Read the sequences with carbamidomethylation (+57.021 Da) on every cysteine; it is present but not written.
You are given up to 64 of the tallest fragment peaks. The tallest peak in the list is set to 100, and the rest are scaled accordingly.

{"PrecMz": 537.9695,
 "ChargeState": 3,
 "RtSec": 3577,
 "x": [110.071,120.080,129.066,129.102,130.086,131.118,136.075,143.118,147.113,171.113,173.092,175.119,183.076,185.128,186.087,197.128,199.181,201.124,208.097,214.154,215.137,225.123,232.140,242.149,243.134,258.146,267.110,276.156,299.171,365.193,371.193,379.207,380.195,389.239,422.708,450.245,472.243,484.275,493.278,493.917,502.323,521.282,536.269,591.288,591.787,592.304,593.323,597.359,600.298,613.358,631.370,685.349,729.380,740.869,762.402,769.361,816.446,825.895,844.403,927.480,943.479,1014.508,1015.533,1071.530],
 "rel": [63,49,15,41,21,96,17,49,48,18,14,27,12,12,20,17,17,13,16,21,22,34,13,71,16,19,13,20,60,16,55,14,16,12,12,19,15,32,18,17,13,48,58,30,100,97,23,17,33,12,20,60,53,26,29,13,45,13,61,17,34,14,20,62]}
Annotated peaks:
y1	147.113
y2	276.156
y3	389.239
y4	502.323
y7	816.446
y9	1015.533
b2	243.134
b3	371.193
b4	484.275
b5	597.359
y1-H2O	129.102
y1-NH3	130.086
y2-H2O	258.146
y5-NH3	613.358
y8-NH3	927.480
b2-H2O	225.123
a2	215.137
Plausible peptides: {"IEQIIAQGEQLIEK": "99%"}
Mods: none; Elemental formula: C71H122N18O24; Monoisotopic mass: 1610.8879 Da; Precursor mass error: -0.8 ppm; Explained intensity: 22%; Backbone bonds with an ion: 9 of 13; Observed mass: 1610.887 Da

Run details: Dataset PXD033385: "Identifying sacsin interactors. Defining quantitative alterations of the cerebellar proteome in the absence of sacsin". Organisms in this study: Homo sapiens and Mus musculus. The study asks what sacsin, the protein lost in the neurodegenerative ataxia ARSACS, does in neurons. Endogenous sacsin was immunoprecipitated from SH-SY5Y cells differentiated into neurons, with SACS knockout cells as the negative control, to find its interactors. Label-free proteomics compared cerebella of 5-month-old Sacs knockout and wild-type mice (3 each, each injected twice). Conditions of this sample: strain: C57BL/6; material: cerebellum; genotype: wild type; extract: whole tissue lysate (8 M urea); method: Orbitrap Exploris 480. The protease here was trypsin. Peptide fragmentation: HCD.